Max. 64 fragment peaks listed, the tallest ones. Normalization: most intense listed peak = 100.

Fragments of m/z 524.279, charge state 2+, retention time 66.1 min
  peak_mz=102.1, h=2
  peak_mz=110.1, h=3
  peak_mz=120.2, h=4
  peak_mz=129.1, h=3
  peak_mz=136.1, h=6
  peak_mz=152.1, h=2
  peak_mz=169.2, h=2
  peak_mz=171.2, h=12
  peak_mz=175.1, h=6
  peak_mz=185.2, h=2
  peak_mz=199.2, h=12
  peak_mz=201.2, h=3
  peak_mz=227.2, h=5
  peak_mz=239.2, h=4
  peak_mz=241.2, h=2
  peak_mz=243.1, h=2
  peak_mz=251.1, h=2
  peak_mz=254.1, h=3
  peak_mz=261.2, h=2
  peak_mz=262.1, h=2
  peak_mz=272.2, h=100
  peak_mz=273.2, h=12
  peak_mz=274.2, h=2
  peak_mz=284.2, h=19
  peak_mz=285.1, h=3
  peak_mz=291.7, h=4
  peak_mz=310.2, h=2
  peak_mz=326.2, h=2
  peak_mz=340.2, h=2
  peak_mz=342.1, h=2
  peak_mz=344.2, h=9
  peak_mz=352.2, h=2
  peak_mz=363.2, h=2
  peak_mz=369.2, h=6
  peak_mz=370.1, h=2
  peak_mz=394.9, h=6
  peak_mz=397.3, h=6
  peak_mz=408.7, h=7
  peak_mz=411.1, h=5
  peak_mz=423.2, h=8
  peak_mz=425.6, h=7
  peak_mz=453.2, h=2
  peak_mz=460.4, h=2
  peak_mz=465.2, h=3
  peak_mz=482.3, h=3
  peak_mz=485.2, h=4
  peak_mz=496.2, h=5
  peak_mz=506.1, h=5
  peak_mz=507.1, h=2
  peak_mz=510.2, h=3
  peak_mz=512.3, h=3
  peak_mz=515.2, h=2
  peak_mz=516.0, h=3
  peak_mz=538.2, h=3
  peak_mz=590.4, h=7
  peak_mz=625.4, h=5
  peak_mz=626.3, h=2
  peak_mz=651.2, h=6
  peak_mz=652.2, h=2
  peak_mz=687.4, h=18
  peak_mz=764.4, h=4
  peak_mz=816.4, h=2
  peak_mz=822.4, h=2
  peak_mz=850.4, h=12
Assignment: LGLLLDC(triox)PR
Conf.: 90%
Modified residues: trioxidation on C7 | Elemental formula: C44H78N12O15S | Calculated monoisotopic mass: 1046.5430 Da | Intensity explained: 49% | Bond coverage: 7 of 8 | From protein: Kelch-like protein 41 (KLHL41, O60662) | Protein positions: 141-149 | Protein's organism: Homo sapiens | Precursor neutral mass: 1046.543 Da
Peaks accounted for: 175.1 y1 | 272.2 y2 | 423.2 y3 | 538.2 y4 | 651.2 y5 | 326.2 y5^2+ | 764.4 y6 | 171.2 b2 | 284.2 b3 | 397.3 b4 | 625.4 b6 | 254.1 y2-18 | 369.2 a4 | 482.3 a5 | 626.3 b6 iso1 | 652.2 y5 iso1

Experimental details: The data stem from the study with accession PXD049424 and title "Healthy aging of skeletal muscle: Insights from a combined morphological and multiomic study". Species: Homo sapiens. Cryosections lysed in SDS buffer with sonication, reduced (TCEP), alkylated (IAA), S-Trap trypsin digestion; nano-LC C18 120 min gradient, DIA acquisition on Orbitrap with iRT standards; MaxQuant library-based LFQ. Recorded for this sample: material: skeletal muscle biopsy; clinical group: healthy (no neuromuscular disorder); extract: whole tissue protein lysate, tryptic digest. Enzyme used for proteolysis: trypsin. The peptide ions were fragmented by HCD; the mass spectrometer was Orbitrap Fusion Lumos. The fragment scans are low resolution (about ±0.5 m/z).